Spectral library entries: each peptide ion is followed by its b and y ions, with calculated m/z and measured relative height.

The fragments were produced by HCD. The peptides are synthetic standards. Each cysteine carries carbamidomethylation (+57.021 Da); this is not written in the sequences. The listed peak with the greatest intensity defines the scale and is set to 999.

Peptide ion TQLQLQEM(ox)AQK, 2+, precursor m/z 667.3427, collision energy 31
147.113 70 y1
230.114 999 b2
275.171 40 y2
343.198 210 b3
346.208 80 y3
471.256 70 b4
493.244 90 y4
496.247 20 y8 2+
552.790 40 y9 2+
584.340 40 b5
622.286 160 y5
750.345 240 y6
863.429 440 y7
991.488 270 y8
1104.572 460 y9

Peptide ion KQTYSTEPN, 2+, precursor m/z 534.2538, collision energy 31
133.061 50 y1
230.114 999 y2
257.161 20 b2
358.208 20 b3
521.272 30 b4
608.304 20 b5
709.352 30 b6
838.394 310 b7

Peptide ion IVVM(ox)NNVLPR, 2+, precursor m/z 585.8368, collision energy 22
175.119 30 y1
213.160 440 b2
272.172 669 y2
312.228 110 b3
385.256 270 y3
430.226 80 y7 2+
459.264 70 b4
479.761 999 y8 2+
484.324 60 y4
529.295 120 y9 2+
573.307 20 b5
598.367 60 y5
687.349 50 b6
712.410 170 y6
786.418 110 b7
859.445 220 y7
899.502 120 b8
958.514 360 y8
1057.582 20 y9

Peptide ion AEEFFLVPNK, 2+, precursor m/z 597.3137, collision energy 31
147.113 40 y1
201.087 380 b2
261.156 90 y2
330.130 160 b3
358.208 999 y3
359.218 100 y6 2+
457.277 210 y4
477.198 40 b4
570.361 120 y5
624.266 20 b5
717.429 170 y6
737.350 20 b6
864.498 110 y7
993.540 110 y8

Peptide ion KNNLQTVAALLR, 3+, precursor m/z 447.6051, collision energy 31
175.119 190 y1
243.145 10 b2
288.203 90 y2
299.669 30 b5 2+
350.193 50 b6 2+
357.188 80 b3
401.287 160 y3
470.272 90 b4
472.324 330 y4
543.361 999 y5
598.331 110 b5
642.430 130 y6
699.378 130 b6
743.477 130 y7
798.447 30 b7
869.484 10 b8

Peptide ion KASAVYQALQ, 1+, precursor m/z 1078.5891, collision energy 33
147.076 230 y1
200.139 100 b2
260.160 120 y2
287.171 120 b3
331.198 120 y3
358.208 240 b4
457.277 869 b5
459.256 70 y4
620.340 769 b6
622.320 130 y5
721.388 40 y6
748.399 599 b7
819.436 999 b8
932.520 749 b9

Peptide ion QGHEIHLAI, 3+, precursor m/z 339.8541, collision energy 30
203.139 999 y2
323.146 130 b3
351.670 521 b6 2+
443.730 348 b8 2+
452.189 304 b4
453.282 217 y4
565.273 608 b5
702.332 391 b6

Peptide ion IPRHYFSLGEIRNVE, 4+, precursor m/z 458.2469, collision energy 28
148.060 569 y1
247.129 40 y2
252.656 20 b4 2+
301.161 20 b7 3+
334.187 130 b5 2+
367.245 20 b3
407.722 260 b6 2+
451.238 599 b7 2+
490.605 190 b12 3+
504.304 160 b4
507.780 280 b8 2+
517.273 220 y4
528.620 999 b13 3+
536.290 350 b9 2+
561.642 120 b14 3+
600.812 270 b10 2+
630.357 130 y5
657.354 10 b11 2+
667.367 100 b5
735.404 30 b12 2+
759.400 20 y6
792.426 529 b13 2+
814.436 40 b6
816.421 10 y7
901.468 80 b7
1014.552 10 b8
1016.537 10 y9
1071.573 10 b9

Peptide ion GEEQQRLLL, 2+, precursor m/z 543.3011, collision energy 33
132.102 370 y1
187.071 989 b2
245.186 340 y2
316.114 150 b3
364.670 310 b6 2+
385.748 10 y6 2+
421.212 170 b7 2+
444.173 50 b4
477.754 10 b8 2+
514.371 440 y4
572.231 40 b5
642.430 859 y5
728.332 849 b6
770.488 899 y6
841.416 879 b7
899.531 999 y7
954.500 370 b8

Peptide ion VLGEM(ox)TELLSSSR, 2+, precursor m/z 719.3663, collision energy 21
175.119 50 y1
213.160 749 b2
262.151 130 y2
270.181 140 b3
349.183 320 y3
399.224 240 b4
436.215 999 y4
520.258 150 y9 2+
546.259 160 b5
549.299 460 y5
584.779 100 y10 2+
613.290 849 y11 2+
647.307 70 b6
662.383 410 y6
669.832 819 y12 2+
776.349 130 b7
791.426 210 y7
889.434 130 b8
892.473 300 y8
1002.518 170 b9
1039.509 290 y9
1089.550 40 b10
1168.551 60 y10
1176.582 10 b11
1225.573 719 y11
1338.657 10 y12

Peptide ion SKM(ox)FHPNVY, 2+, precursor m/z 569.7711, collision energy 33
182.081 599 y1
216.134 370 b2
281.150 130 y2
324.152 40 b5 2+
363.170 70 b3
372.679 70 b6 2+
429.700 999 b7 2+
479.234 270 b8 2+
492.245 539 y4
510.238 60 b4
526.255 40 y8 2+
629.304 180 y5
647.297 679 b5
776.373 70 y6
858.393 200 b7
923.408 280 y7
957.461 80 b8

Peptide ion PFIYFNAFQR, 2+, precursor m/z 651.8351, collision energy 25
175.119 40 y1
245.128 879 b2
303.178 30 y2
358.213 400 b3
450.246 80 y3
473.233 10 y7 2+
521.276 200 b4
529.775 30 y8 2+
603.309 30 y9 2+
635.326 230 y5
668.344 60 b5
782.394 509 y6
853.424 20 b7
945.458 999 y7
1058.542 849 y8
1205.610 190 y9